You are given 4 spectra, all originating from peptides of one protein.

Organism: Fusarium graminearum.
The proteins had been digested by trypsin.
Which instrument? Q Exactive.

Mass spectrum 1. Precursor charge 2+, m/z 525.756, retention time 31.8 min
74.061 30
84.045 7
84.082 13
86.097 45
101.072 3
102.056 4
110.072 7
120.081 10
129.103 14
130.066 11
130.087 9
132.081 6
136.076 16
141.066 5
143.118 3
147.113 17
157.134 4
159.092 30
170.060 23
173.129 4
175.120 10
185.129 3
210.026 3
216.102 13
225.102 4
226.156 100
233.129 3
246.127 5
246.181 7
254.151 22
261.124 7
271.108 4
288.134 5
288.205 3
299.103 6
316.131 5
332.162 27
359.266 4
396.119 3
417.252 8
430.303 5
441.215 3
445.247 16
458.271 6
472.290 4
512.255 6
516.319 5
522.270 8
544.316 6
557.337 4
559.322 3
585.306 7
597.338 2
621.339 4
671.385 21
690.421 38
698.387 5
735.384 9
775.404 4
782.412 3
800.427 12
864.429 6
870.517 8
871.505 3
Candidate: WENVSM(+15.99)LR
How sure: 99%
Fragment ions: [(84.05, "imm. E-H2O"), (86.10, "imm. L/I"), (102.06, "imm. E"), (159.09, "imm. W"), (175.12, "y1+"), (288.13, "a2+"), (288.21, "y2+"), (316.13, "b2+"), (458.27, "y4-CH4SO+"), (522.27, "y4+"), (621.34, "y5+"), (671.39, "y6-CH4SO+"), (735.38, "y6+"), (800.43, "y7-CH4SO+"), (864.43, "y7+")]

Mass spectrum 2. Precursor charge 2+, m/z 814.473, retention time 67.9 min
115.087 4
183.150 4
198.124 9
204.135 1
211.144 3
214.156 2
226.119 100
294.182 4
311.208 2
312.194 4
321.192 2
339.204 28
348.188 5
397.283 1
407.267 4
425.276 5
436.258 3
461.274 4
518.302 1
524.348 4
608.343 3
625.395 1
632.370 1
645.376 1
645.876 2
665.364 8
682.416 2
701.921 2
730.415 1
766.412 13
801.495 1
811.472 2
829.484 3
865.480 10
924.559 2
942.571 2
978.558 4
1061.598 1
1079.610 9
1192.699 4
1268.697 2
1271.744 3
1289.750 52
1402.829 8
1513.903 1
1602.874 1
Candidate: PQIPITIVTGFLGSGK
How sure: 99%
Fragment ions: [(183.15, "internal IP-CO"), (198.12, "a2+"), (204.14, "y2+"), (211.14, "internal IP"), (226.12, "b2+"), (294.18, "internal PIT-H2O"), (311.21, "a3+"), (312.19, "internal PIT"), (321.19, "b3-H2O+"), (339.20, "b3+"), (348.19, "y4+"), (425.28, "internal IPIT"), (436.26, "b4+"), (461.27, "y5+"), (524.35, "internal PITIV"), (608.34, "y6+"), (625.40, "internal PITIVT"), (632.37, "b6-H2O+"), (645.38, "y13++"), (645.88, "y13++ isotope"), (665.36, "y7+"), (701.92, "y14++"), (766.41, "y8+"), (865.48, "y9+"), (978.56, "y10+"), (1061.60, "y11-H2O+"), (1079.61, "y11+"), (1192.70, "y12+"), (1271.74, "y13-H2O+"), (1289.75, "y13+"), (1402.83, "y14+")]

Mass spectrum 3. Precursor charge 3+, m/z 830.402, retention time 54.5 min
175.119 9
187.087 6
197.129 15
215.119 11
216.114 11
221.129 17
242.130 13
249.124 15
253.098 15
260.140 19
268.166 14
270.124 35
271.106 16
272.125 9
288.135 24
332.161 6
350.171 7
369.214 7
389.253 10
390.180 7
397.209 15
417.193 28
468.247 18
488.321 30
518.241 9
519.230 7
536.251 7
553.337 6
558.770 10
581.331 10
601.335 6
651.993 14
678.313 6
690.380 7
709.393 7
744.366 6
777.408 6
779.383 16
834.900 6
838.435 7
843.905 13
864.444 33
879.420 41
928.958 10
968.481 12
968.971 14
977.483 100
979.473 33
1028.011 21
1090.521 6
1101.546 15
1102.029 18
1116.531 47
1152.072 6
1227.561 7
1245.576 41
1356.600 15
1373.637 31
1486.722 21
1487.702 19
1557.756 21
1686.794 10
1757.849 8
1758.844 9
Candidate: WTFTPVAEALQEHDSSSDVTLR
How sure: 99%
Fragment ions: [(175.12, "y1+"), (197.13, "internal PV"), (221.13, "internal TF-CO"), (249.12, "internal TF"), (260.14, "a2+"), (268.17, "internal PVA"), (270.12, "b2-H2O+"), (272.13, "internal AEA"), (288.14, "b2+"), (332.16, "internal TFT-H2O"), (350.17, "internal TFT"), (369.21, "internal TPVA"), (389.25, "y3+"), (397.21, "internal PVAE"), (417.19, "b3-H2O+"), (468.25, "internal PVAEA"), (488.32, "y4+"), (518.24, "b4-H2O+"), (536.25, "b4+"), (558.77, "y10++"), (581.33, "internal PVAEAL"), (678.31, "y12-H2O++"), (690.38, "y6+"), (777.41, "y7+"), (779.38, "y14++"), (834.90, "y15-H2O++"), (843.91, "y15++"), (864.44, "y8+"), (879.42, "y16++"), (928.96, "y17++"), (968.48, "y18-H2O++"), (968.97, "y18-NH3++"), (977.48, "y18++"), (979.47, "y9+"), (1028.01, "y19++"), (1101.55, "y20++"), (1116.53, "y10+"), (1152.07, "y21++"), (1227.56, "y11-H2O+"), (1245.58, "y11+"), (1356.60, "y12-NH3+"), (1373.64, "y12+"), (1486.72, "y13+"), (1557.76, "y14+"), (1686.79, "y15+"), (1757.85, "y16+"), (1758.84, "y16+ isotope")]

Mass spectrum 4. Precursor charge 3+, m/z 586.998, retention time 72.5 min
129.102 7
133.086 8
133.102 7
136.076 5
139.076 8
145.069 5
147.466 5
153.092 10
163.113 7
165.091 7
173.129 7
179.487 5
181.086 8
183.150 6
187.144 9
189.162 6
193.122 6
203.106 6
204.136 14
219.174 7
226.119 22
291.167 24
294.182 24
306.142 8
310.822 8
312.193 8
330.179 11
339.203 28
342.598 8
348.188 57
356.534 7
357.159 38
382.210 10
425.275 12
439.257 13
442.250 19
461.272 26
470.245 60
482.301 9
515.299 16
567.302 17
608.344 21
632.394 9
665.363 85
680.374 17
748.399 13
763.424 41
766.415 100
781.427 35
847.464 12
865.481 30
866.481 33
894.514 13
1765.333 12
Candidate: MPQIPITIVTGFLGSGK
How sure: 98%
Fragment ions: [(129.10, "y1-H2O+"), (204.14, "y2+"), (226.12, "internal PQ"), (291.17, "y3+"), (294.18, "internal PIT-H2O"), (312.19, "internal PIT"), (330.18, "y4-H2O+"), (339.20, "internal PQI"), (348.19, "y4+"), (357.16, "b3+"), (425.28, "internal IPIT"), (442.25, "a4+"), (461.27, "y5+"), (470.25, "b4+"), (567.30, "b5+"), (608.34, "y6+"), (665.36, "y7+"), (680.37, "b6+"), (748.40, "y8-H2O+"), (763.42, "b7-H2O+"), (766.42, "y8+"), (781.43, "b7+"), (847.46, "y9-H2O+"), (865.48, "y9+"), (866.48, "y9+ isotope"), (894.51, "b8+")]

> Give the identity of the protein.
CobW/HypB/UreG nucleotide-binding domain-containing protein (FUG_LOCUS89411, A0A2H3HSX5, Gibberella zeae).

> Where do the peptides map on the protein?
MPQIPITIVTGFLGSGK (1-17), PQIPITIVTGFLGSGK (2-17), WENVSMLR (160-167), WTFTPVAEALQEHDSSSDVTLR (311-332).

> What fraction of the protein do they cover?
Coverage: 47 of 371 residues, 13%.